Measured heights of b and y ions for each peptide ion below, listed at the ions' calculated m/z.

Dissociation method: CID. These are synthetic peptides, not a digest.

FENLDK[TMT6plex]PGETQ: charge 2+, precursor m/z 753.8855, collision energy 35
248.124   5 [y2]
277.118   3 [b2]
377.167   1 [y3]
391.161   5 [b3]
434.188   1 [y4]
444.753   3 [y6 2+]
488.769   1 [b6 2+]
502.267   3 [y7 2+]
504.245   5 [b4]
531.241   86 [y5]
537.295   2 [b7 2+]
558.809   7 [y8 2+]
565.806   3 [b8 2+]
615.830   18 [y9 2+]
619.272   11 [b5]
630.327   18 [b9 2+]
680.851   91 [b10 2+]
888.499   19 [y6]
976.530   100 [b6]
1003.526   18 [y7]
1073.583   1 [b7]
1116.610   4 [y8]
1130.604   3 [b8]
1230.653   2 [y9]
1259.647   15 [b9]
1359.695   1 [y10]
1360.695   4 [b10]

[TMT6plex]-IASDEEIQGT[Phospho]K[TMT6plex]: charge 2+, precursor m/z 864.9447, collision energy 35
343.254   17 [b1]
376.276   85 [y1]
414.291   14 [b2]
501.323   11 [b3]
557.290   2 [y2]
614.311   14 [y3]
616.350   100 [b4]
658.303   9 [y9 2+]
693.821   3 [y10 2+]
742.370   3 [y4]
745.393   28 [b5]
855.454   46 [y5]
874.436   40 [b6]
984.496   4 [y6]
987.520   35 [b7]
1113.539   18 [y7]
1115.578   37 [b8]
1172.600   12 [b9]
1228.566   5 [y8]
1315.598   9 [y9]
1353.614   4 [b10]
1386.635   13 [y10]

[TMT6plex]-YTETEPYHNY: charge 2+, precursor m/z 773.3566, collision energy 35
296.124   3 [y2]
393.234   2 [b1]
433.183   13 [y3]
494.281   1 [b2]
596.246   1 [y4]
623.324   8 [b3]
625.798   59 [b8 2+]
682.820   100 [b9 2+]
693.299   30 [y5]
724.371   6 [b4]
853.414   67 [b5]
923.389   4 [y7]
950.467   5 [b6]
1113.530   55 [b7]
1153.480   2 [y9]
1250.589   6 [b8]

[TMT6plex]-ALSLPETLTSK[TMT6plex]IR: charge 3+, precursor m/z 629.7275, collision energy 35
288.203   4 [y2]
301.207   19 [b1]
323.234   2 [y3 2+]
366.750   4 [y4 2+]
414.291   16 [b2]
417.274   5 [y5 2+]
473.816   9 [y6 2+]
501.323   28 [b3]
524.340   100 [y7 2+]
614.407   72 [b4]
637.388   25 [y9 2+]
645.461   4 [y3]
693.930   18 [y10 2+]
732.493   11 [y4]
737.446   37 [y11 2+]
793.988   46 [y12 2+]
800.490   37 [b11 2+]
833.541   18 [y5]
840.503   47 [b6]
857.032   26 [b12 2+]
941.551   12 [b7]
946.625   7 [y6]
1047.672   5 [y7]
1054.635   4 [b8]
1176.715   2 [y8]
1273.768   19 [y9]